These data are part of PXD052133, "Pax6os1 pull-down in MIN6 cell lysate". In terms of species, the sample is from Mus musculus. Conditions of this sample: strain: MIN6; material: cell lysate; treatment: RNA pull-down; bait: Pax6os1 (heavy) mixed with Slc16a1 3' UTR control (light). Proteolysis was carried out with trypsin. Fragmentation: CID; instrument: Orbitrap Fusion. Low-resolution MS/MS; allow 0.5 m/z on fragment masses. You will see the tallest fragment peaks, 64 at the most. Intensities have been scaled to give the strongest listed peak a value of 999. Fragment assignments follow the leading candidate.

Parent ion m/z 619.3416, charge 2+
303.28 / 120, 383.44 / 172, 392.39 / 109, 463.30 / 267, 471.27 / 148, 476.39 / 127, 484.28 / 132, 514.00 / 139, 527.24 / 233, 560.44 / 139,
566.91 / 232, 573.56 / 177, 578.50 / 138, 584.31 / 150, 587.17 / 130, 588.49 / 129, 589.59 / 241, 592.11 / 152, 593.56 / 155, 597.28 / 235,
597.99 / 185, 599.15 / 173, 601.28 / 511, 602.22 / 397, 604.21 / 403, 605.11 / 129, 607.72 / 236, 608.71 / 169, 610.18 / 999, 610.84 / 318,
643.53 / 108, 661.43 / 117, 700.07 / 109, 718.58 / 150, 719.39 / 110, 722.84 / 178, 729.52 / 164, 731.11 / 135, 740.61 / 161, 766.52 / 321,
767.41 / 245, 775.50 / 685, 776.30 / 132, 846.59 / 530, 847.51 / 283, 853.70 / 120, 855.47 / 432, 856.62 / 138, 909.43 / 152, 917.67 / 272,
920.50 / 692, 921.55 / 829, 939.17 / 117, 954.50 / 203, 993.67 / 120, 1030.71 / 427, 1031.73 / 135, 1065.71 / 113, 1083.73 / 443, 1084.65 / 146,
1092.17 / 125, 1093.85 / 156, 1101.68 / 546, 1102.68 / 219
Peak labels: b_3-H2O (303.28); y_3 (383.44); b_4 (392.39); b_5 (463.30); b_7-NH3 (560.44); p-H2O++ (610.18); y_5 (661.43); y_6 (718.58); b_8 (740.61); y_7 (775.50); y_8 (846.59); y_8 isotope (847.51); b_9 (855.47); b_9 isotope (856.62); y_9 (917.67); b_10 (954.50); y_10 (1030.71); y_10 isotope (1031.73); b_11-H2O (1065.71); b_11 (1083.73); b_11 isotope (1084.65); y_11 (1101.68); y_11 isotope (1102.68)
Best match: K[+8.0142]ALAAGGYDVEK[+8.0142]
Confidence in the match: secure, 99%
Cleavages seen: 11 of 11 | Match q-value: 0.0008 | Measured neutral mass: 1236.669 Da | Residues whose order the peaks leave open: none